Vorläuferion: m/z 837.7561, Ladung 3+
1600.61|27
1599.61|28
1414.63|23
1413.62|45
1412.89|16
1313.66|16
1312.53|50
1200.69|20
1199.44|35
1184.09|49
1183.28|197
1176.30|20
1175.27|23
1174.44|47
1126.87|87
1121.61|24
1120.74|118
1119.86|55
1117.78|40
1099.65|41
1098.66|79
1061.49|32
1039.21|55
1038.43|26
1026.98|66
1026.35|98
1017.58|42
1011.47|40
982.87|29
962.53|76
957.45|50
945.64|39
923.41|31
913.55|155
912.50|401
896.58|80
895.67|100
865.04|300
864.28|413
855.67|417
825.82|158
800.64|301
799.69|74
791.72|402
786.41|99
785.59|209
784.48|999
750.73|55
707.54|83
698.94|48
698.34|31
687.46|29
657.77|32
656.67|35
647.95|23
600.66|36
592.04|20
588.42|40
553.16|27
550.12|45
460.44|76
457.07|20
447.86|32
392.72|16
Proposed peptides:
1) NTLM(ox)HIAVDGDETWQPVQSLLK: 0.99
Modifications: oxidation on M4 | Chemical formula: C110H175N29O36S | Calculated monoisotopic mass: 2510.2475 Da | Precursor error: -0.4 ppm | Intensity explained: 69% | Backbone bonds with an ion: 10 of 21 | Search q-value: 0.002 | Protein: Large ribosomal subunit protein uL10 (rplJ, B1XJH0) | Residues whose order the peaks leave open: N1-D9, G10-E12, S19-L20
Peak assignments: 460.44: y4+, 588.42: y5+, 687.46: y6+, 707.54: b13++, 784.48: y7+, 785.59: y7+ M+1, 791.72: b14-H2O++ or b14-NH3++, 800.64: b14++, 855.67: b15-H2O++, 864.28: b15++, 895.67: y8-NH3+, 912.50: y8+, 913.55: y8+ M+1, 962.53: b17++, 1011.47: b9+, 1026.35: b18++, 1098.66: y9+, 1099.65: y9+ M+1, 1126.87: b20++, 1183.28: b21++, 1312.53: b12+, 1313.66: b12+ M+1, 1413.62: b13+, 1414.63: b13+ M+1, 1599.61: b14+, 1600.61: b14+ M+1

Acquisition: The study's record names Synechococcus sp. and Picosynechococcus sp. PCC 7002. The sample: strain: PCC 7002; material: cells; medium: A+ medium, 37 °C, continuous light; treatment: biotin-phenol 2.5 mM 30 min then H2O2 10 mM 1 min (APEX2 labelling); extract: streptavidin enrichment of biotinylated proteins, on-bead trypsin digest. Proteolysis: trypsin. Instrument of acquisition: Q Exactive HF-X. Fragments were measured at unit resolution, so match them within 0.5 m/z.